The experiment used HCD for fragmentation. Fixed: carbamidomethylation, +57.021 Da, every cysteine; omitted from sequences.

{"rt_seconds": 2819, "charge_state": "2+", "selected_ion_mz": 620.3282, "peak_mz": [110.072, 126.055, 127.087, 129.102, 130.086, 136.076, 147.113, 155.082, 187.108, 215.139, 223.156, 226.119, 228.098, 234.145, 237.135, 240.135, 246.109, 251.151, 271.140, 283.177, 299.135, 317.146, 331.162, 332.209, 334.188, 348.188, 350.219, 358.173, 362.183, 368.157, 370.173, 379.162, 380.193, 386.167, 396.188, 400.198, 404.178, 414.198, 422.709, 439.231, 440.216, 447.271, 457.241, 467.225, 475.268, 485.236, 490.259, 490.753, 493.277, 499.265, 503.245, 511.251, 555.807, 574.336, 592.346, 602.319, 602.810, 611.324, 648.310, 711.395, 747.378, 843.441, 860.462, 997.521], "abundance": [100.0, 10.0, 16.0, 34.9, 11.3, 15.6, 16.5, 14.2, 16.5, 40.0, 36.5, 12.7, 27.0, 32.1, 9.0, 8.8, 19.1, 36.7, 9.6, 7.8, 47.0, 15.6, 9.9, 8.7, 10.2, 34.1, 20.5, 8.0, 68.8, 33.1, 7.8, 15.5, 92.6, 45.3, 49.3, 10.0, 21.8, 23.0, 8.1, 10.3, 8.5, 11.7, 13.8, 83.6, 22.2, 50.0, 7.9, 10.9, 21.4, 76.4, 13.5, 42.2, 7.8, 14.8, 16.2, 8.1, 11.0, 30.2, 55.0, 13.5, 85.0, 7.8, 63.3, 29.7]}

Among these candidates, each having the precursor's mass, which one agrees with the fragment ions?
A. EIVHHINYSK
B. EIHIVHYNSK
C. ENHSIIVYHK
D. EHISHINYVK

B, sequence EIHIVHYNSK. Per candidate, the matched b and y ions number 7 for A, 13 for B, 2 for C and 5 for D.

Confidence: 99%
Fragment assignments:
147.113: y_1 +K
234.145: y_2 +S
348.188: y_3 +N
511.251: y_4 +Y
648.310: y_5 +H
747.378: y_6 +V
860.462: y_7 +I
997.521: y_8 +H
499.265: y_8^2
555.807: y_9^2 +I
380.193: b_3 +EIH
493.277: b_4 +I
592.346: b_5 +V
129.102: y_1-18
130.086: y_1-17
331.162: y_3-17
843.441: y_7-17
490.259: y_8-18^2
490.753: y_8-17^2
362.183: b_3-18
475.268: b_4-18
574.336: b_5-18
711.395: b_6-18
215.139: a_2
611.324: precursor-18^2
223.156: IH-28 internal
237.135: VH internal
251.151: IH internal
350.219: HIV internal
400.198: VHY internal
110.072: immonium H
136.076: immonium Y